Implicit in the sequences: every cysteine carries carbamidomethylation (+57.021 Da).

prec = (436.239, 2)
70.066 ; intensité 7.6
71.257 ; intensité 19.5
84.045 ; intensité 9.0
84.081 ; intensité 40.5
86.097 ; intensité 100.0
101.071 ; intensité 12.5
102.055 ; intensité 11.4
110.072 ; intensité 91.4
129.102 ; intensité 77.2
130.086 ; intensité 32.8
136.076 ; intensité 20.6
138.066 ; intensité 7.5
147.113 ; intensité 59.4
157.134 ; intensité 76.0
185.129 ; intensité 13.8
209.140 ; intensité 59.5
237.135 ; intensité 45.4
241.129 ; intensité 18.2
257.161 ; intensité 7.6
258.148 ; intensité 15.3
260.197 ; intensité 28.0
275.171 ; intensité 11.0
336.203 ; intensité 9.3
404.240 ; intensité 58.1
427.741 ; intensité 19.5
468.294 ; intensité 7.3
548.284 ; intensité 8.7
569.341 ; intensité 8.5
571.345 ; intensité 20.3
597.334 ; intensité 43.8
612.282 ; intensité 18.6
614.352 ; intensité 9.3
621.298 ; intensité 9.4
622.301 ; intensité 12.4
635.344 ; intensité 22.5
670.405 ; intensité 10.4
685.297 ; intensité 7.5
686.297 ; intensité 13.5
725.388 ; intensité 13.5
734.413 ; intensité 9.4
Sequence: HVVM(ox)ELK 99%
PTMs: oxidation on M4
Molecular formula: C38H66N10O11S
Theoretical neutral mass: 870.4633 Da
Protein's organism: Homo sapiens
Order taken from the database: M4-E5
Peak assignments:
70.066 ; intensité 7.6 [?]
71.257 ; intensité 19.5 [?]
84.045 ; intensité 9.0 [immonium E-H2O]
84.081 ; intensité 40.5 [immonium K-NH3]
86.097 ; intensité 100.0 [immonium L/I]
101.071 ; intensité 12.5 [?]
102.055 ; intensité 11.4 [immonium E]
110.072 ; intensité 91.4 [immonium H]
129.102 ; intensité 77.2 [y1-H2O]
130.086 ; intensité 32.8 [y1-NH3]
136.076 ; intensité 20.6 [?]
138.066 ; intensité 7.5 [?]
147.113 ; intensité 59.4 [y1]
157.134 ; intensité 76.0 [?]
185.129 ; intensité 13.8 [?]
209.140 ; intensité 59.5 [a2]
237.135 ; intensité 45.4 [b2]
241.129 ; intensité 18.2 [?]
257.161 ; intensité 7.6 [?]
258.148 ; intensité 15.3 [?]
260.197 ; intensité 28.0 [y2]
275.171 ; intensité 11.0 [?]
336.203 ; intensité 9.3 [b3]
404.240 ; intensité 58.1 [precursor-CH4SO^2+]
427.741 ; intensité 19.5 [?]
468.294 ; intensité 7.3 [?]
548.284 ; intensité 8.7 [b5-CH4SO]
569.341 ; intensité 8.5 [?]
571.345 ; intensité 20.3 [y5-CH4SO]
597.334 ; intensité 43.8 [?]
612.282 ; intensité 18.6 [b5]
614.352 ; intensité 9.3 [?]
621.298 ; intensité 9.4 [?]
622.301 ; intensité 12.4 [?]
635.344 ; intensité 22.5 [y5]
670.405 ; intensité 10.4 [y6-CH4SO]
685.297 ; intensité 7.5 [?]
686.297 ; intensité 13.5 [?]
725.388 ; intensité 13.5 [?]
734.413 ; intensité 9.4 [y6]

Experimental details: The sample derives from Homo sapiens. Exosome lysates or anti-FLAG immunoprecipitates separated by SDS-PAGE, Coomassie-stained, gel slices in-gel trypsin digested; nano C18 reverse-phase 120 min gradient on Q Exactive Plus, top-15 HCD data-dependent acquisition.